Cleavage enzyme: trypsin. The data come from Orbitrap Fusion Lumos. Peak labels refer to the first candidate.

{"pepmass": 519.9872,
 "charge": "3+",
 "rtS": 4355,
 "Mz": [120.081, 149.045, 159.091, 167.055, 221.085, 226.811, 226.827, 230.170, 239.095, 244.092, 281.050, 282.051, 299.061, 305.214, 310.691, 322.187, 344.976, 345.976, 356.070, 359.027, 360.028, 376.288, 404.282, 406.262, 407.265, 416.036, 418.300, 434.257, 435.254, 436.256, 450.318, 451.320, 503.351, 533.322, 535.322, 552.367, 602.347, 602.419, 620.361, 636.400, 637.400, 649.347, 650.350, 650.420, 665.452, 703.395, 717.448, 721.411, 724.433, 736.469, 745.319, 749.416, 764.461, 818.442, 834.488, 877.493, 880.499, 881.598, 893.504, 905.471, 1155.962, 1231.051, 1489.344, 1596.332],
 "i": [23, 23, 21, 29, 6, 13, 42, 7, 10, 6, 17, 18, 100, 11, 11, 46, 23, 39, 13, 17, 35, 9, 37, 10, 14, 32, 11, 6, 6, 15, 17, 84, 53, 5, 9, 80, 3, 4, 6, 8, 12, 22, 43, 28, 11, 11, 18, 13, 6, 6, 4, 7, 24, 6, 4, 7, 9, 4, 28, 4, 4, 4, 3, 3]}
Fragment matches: 120.081 (imm F), 305.214 (whole tag), 376.288 (a1+), 404.282 (b1+), 451.320 (y1+), 503.351 (b2+), 552.367 (y2+), 650.420 (b3+), 665.452 (y3+), 736.469 (a4+), 764.461 (b4+), 893.504 (b5+)
ID: [TMTpro]-VVFNEITK[TMTpro]
Posterior probability: 0.99
PTMs: a TMTpro tag on the N-terminus and a TMTpro tag on K8; Formula: C60[13C]14H122N12[15N]4O19; Explained intensity: 33%; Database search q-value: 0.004; Measured neutral mass: 1556.940 Da; Order not fixed by the main ion series: none